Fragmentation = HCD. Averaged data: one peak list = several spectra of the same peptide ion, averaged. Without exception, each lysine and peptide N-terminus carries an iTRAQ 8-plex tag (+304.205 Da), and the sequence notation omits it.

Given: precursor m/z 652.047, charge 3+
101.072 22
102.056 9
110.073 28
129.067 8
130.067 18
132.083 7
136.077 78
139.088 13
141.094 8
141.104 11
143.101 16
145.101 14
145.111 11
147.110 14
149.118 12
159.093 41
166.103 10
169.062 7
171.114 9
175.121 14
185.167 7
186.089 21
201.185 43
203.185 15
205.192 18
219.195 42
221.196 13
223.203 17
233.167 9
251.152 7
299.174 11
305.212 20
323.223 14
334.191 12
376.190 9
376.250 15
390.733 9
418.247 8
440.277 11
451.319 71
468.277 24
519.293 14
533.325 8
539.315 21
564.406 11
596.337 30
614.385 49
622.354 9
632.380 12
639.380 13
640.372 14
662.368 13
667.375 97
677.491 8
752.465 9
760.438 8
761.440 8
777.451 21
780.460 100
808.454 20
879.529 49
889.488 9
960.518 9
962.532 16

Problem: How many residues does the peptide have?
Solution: The peptide has 12 residues.

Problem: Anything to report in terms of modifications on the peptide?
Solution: No, nothing to report.

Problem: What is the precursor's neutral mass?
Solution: By the relation M = (m/z − 1.00728) × 3, M is 1953.119 Da.

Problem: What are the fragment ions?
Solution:
101.072  imm(Q)
129.067  internal AG
136.077  imm(Y)
171.114  internal LG
186.089  internal GQ
299.174  internal LGQ
305.212  cleaved tag
440.277  a1
451.319  y1
468.277  b1
539.315  b2
596.337  b3
614.385  y2
639.380  a4
667.375  b4
752.465  a5
777.451  y3
780.460  b5
879.529  b6
962.532  y5

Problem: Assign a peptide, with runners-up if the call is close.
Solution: YAGALVLGQYYK (firm)

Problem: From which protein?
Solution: Intermembrane phospholipid transport system binding protein MlaC (mlaC, P0ADV7), residues 72 to 83.

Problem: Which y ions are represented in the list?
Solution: y1, y2, y3 and y5.